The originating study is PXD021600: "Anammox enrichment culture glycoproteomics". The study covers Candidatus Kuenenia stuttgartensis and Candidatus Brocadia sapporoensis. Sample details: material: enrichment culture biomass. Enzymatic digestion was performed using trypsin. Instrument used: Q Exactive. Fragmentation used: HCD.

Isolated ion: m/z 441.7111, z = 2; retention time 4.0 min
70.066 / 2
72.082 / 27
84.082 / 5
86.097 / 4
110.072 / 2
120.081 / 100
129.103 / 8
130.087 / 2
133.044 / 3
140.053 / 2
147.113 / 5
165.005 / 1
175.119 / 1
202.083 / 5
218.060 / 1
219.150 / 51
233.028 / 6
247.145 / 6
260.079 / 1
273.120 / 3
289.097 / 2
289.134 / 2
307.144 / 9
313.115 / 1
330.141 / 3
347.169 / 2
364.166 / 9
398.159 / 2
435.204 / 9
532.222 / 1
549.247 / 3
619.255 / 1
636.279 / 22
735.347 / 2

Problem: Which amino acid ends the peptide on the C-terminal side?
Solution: Lysine, i.e. K.

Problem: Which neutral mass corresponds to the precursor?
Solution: 881.408 Da, where the mass equals 2 times (m/z − 1.00728).

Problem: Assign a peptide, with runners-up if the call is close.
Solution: {"FVSNAGC[Carbamidomethyl]K": "99%"}

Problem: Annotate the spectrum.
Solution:
| m/z | ion |
|---|---|
| 72.08 | immonium V |
| 84.08 | immonium K-NH3 |
| 120.08 | immonium F |
| 129.10 | y1-H2O |
| 130.09 | y1-NH3 |
| 133.04 | immonium C(cam) |
| 147.11 | y1 |
| 202.08 | internal SN |
| 218.06 | internal GC[Carbamidomethyl] |
| 219.15 | a2 |
| 247.15 | b2 |
| 273.12 | internal SNA |
| 289.10 | internal AGC[Carbamidomethyl] |
| 289.13 | y2-H2O |
| 307.14 | y2 |
| 330.14 | internal SNAG |
| 364.17 | y3 |
| 435.20 | y4 |
| 532.22 | y5-NH3 |
| 549.25 | y5 |
| 619.26 | y6-NH3 |
| 636.28 | y6 |
| 735.35 | y7 |

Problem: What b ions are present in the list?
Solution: b2.